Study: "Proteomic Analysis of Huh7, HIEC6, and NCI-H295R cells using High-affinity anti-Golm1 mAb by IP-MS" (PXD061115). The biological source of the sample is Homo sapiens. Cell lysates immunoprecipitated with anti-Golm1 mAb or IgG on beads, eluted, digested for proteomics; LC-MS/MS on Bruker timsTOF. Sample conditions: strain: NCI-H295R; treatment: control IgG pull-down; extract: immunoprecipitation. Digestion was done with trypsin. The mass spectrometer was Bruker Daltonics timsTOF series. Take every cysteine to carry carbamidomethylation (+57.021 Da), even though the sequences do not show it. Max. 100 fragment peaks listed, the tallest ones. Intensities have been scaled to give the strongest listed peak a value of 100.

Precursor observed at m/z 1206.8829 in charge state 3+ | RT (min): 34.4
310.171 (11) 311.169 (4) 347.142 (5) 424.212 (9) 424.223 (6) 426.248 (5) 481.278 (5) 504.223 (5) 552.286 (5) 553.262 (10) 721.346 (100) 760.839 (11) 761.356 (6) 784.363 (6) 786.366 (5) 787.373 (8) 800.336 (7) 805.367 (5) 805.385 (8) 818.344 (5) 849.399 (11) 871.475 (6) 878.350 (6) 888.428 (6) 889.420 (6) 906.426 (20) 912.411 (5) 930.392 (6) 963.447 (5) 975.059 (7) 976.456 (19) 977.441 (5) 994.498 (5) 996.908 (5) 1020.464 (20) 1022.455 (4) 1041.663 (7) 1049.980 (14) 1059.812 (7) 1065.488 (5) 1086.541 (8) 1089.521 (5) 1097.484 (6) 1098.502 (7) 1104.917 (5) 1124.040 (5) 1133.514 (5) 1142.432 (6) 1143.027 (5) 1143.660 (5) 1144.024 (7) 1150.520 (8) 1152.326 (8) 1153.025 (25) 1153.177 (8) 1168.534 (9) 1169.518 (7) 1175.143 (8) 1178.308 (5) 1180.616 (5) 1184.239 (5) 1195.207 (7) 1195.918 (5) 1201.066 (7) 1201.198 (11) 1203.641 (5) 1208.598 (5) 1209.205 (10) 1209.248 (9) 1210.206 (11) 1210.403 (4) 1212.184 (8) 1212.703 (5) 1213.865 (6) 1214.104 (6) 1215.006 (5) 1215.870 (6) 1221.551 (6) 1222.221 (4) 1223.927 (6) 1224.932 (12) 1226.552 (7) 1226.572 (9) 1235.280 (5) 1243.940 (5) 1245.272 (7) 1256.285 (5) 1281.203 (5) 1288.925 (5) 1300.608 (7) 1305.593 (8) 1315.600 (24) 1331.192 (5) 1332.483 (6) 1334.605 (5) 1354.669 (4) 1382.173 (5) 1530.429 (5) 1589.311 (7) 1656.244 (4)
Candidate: VSLTCMITDFFPEDITVEWQWNGQPAENYK
Estimated confidence: very likely
Alternatives: none
PTMs: only the fixed ones
Molecular formula: C164H236N38O51S2
Monoisotopic mass: 3617.6483 Da
Share of listed intensity explained: 35%
Backbone bonds with an ion: 12 of 29
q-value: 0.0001
Observed mass: 3617.627 Da
Marked peaks: 310.171: y2, 424.223: y3, 553.262: y4, 721.346: y6, 760.839: y12++, 787.373: b7-H2O, 805.385: b7, 849.399: y7, 888.428: b8-H2O, 889.420: y8-NH3, 906.426: b8, 1020.464: y9, 1144.024: y19-NH3++, 1150.520: b10-H2O, 1168.534: b10, 1201.198: p-NH3+++, 1315.600: b11, 1334.605: y11